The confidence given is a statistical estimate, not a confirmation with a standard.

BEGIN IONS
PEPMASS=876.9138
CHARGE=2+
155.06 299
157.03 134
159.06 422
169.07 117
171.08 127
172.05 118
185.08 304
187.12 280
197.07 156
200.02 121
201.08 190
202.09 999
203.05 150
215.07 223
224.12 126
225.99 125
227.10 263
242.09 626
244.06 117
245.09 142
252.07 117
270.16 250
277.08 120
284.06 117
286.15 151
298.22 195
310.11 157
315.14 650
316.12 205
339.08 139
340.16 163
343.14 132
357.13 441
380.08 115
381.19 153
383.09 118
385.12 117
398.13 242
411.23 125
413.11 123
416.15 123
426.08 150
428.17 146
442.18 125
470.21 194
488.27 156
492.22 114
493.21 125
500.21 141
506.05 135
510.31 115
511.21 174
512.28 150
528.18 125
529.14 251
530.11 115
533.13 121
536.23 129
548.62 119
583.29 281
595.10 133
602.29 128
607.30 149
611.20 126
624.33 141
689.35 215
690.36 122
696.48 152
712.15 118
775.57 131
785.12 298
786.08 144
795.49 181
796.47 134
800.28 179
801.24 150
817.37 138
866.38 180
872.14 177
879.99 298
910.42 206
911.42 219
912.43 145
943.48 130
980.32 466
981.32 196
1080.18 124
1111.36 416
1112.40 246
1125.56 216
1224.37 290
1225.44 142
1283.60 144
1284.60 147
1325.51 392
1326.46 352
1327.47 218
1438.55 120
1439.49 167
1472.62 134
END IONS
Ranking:
#1 SNILTLMYQC(+57.02)MQDK(+8.01) - very high
Mods: carbamidomethylation on C10 and a heavy SILAC label on K14 | Chemical formula: C67[13C]6H121N17[15N]2O24S3 | Mass error: -0.3 ppm | Protein: Transportin-1 (TNPO1, Q92973) | Organism: Homo sapiens | Measured neutral mass: 1751.813 Da
Explained peaks: 155.06 = y1, 185.08 = b2-NH3, 202.09 = b2, 252.07 = y2-H2O, 270.16 = y2, 315.14 = b3, 380.08 = y3-H2O, 398.13 = y3, 411.23 = b4-NH3, 428.17 = b4, 511.21 = b5-H2O or y4-H2O, 529.14 = y4 or b5, 624.33 = b6-H2O, 689.35 = y5, 690.36 = y5 iso1, 800.28 = y6-NH3, 817.37 = y6, 980.32 = y7, 981.32 = y7 iso1, 1111.36 = y8, 1112.40 = y8 iso1, 1224.37 = y9, 1225.44 = y9 iso1, 1325.51 = y10, 1326.46 = y10 iso1, 1438.55 = y11

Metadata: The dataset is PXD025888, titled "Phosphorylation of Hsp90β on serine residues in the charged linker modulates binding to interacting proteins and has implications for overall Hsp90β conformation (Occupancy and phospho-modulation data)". The sample is from Homo sapiens. Acquisition was done on Orbitrap Fusion. The fragment scans are low resolution (about ±0.5 m/z).